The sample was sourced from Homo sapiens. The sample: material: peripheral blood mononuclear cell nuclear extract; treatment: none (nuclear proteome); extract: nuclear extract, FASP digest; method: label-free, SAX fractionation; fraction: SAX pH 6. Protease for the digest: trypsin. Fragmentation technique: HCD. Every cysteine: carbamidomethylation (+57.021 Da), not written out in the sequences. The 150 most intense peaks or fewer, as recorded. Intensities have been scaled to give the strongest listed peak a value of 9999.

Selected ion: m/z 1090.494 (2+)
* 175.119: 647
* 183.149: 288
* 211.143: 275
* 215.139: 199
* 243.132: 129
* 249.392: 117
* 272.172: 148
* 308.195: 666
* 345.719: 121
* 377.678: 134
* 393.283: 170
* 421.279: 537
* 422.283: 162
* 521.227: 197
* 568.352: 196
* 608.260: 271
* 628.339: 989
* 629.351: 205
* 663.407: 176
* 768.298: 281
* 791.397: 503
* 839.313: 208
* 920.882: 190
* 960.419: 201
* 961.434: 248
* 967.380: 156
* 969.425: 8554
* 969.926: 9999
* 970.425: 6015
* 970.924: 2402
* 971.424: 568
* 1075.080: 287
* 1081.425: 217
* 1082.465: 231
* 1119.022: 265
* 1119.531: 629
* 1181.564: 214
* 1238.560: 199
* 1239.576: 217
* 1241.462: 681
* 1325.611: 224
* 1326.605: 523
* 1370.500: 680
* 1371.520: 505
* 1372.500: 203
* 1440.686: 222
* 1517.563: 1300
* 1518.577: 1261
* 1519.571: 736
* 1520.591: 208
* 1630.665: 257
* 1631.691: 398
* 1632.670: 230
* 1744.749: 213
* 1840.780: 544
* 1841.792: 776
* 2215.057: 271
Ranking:
1. IEPPLIFECNQACSCWR (0.99)
Backbone bonds with an ion: 13 of 16; Protein: Histone-lysine N-methyltransferase EHMT2 (EHMT2, Q96KQ7); Protein positions: 1009-1025; Precursor neutral mass: 2178.973 Da
Identified fragments: 175.119 y1+; 183.149 int(PL-CO); 211.143 int(PL); 215.139 a2+; 243.132 b2+; 308.195 int(PPL); 421.279 int(PPLI); 422.283 int(PPLI) iso1; 521.227 y3+; 568.352 int(PPLIF); 608.260 y4+; 663.407 b6+; 768.298 y5+; 839.313 y6+; 920.882 y14++; 960.419 y15-H2O++; 967.380 y7+; 969.425 y15++; 969.926 y15++ iso1; 970.425 y15++ iso2; 970.924 y15++ iso3; 1081.425 y8+; 1241.462 y9+; 1370.500 y10+; 1517.563 y11+; 1518.577 y11+ iso1; 1519.571 y11+ iso2; 1630.665 y12+; 1840.780 y14+; 1841.792 y14+ iso1